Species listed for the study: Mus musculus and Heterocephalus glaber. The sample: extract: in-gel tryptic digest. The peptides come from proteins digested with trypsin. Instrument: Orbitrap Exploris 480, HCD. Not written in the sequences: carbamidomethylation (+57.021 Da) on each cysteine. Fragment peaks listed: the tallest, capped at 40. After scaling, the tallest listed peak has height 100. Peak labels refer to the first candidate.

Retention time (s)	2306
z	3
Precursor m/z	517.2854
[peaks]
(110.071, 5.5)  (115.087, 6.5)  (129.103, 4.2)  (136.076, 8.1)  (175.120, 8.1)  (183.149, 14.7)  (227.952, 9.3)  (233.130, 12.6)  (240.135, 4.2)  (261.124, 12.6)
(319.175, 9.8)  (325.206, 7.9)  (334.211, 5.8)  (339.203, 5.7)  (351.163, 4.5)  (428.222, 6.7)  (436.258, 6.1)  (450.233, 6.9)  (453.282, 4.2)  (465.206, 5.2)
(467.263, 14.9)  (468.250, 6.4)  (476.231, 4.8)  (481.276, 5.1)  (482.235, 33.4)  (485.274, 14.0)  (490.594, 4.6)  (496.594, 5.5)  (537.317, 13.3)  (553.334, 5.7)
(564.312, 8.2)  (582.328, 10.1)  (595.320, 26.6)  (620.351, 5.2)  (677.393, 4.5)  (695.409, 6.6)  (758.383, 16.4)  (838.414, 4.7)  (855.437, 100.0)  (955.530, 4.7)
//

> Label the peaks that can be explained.
175.120 (y1), 319.175 (y3), 482.235 (y4), 595.320 (y5), 758.383 (y6), 855.437 (y7), 428.222 (y7^2), 485.274 (b4), 582.328 (b5), 695.409 (b6), 955.530 (b8), 465.206 (y4-NH3), 838.414 (y7-NH3), 240.135 (b2-H2O), 339.203 (b3-H2O), 467.263 (b4-H2O), 468.250 (b4-NH3), 564.312 (b5-H2O), 677.393 (b6-H2O), 233.130 (internal-PY-CO), 261.124 (internal-PY), 436.258 (internal-QPIP), 453.282 (internal-KVQP), 136.076 (Imm-Y)

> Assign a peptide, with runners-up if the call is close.
EKVQPIPYIYGSR - 0.99

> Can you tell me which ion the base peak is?
It is y7 at m/z 855.437: the last 7 residues (PYIYGSR), charge 1+.

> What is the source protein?
Glucose-6-phosphate 1-dehydrogenase (G6pd, A0AAX6SHE7, Heterocephalus glaber), residues 506 to 518 (shared; other genes: 1).

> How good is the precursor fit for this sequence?
The calculated m/z equals 517.2840; accordingly, the error equals +2.8 ppm.